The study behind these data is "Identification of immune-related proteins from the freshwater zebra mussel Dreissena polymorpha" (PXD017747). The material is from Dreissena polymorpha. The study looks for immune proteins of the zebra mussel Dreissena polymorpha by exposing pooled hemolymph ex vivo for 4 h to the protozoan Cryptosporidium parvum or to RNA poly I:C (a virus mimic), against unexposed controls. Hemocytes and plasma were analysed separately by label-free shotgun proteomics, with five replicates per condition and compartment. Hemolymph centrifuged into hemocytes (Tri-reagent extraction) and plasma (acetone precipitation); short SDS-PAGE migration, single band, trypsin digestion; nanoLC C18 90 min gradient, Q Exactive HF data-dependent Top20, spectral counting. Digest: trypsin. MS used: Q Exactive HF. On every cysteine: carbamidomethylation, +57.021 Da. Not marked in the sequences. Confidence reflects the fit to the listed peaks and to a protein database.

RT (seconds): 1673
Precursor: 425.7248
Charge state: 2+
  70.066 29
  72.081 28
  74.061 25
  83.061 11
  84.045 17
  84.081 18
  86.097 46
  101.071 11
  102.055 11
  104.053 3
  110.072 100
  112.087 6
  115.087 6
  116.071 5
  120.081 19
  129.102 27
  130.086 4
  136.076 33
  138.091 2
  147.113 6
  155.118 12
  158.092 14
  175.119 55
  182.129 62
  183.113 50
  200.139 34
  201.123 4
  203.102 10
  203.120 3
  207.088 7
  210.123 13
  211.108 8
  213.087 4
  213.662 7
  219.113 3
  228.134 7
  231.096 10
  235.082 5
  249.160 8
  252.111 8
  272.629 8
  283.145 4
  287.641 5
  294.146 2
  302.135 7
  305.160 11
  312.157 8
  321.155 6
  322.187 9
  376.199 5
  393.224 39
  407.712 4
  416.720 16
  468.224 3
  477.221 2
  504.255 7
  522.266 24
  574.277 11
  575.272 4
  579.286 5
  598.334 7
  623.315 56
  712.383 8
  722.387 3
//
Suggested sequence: QVTEAFR
Confidence: 0.99
Not ruled out: none
Error: +0.7 ppm
Explained intensity: 44%
Backbone bonds with an ion: 6 of 6
Species: Dreissena polymorpha
Order taken from the database: none
Annotation: 623.315 is y5, 175.119 is y1, 393.224 is y3, 200.139 is a2, 72.081 is imm V, 74.061 is imm T, 522.266 is y4, 120.081 is imm F, 84.045 is imm E-H2O, 416.720 is precursor-H2O++, 158.092 is y1-NH3, 210.123 is b2-H2O, 101.071 is a1, 102.055 is imm E, 305.160 is y2-NH3, 322.187 is y2, 312.157 is y5++, 211.108 is b2-NH3, 504.255 is y4-H2O, 302.135 is int TEA, 228.134 is b2, 112.087 is imm R-NH3, 376.199 is y3-NH3, 722.387 is y6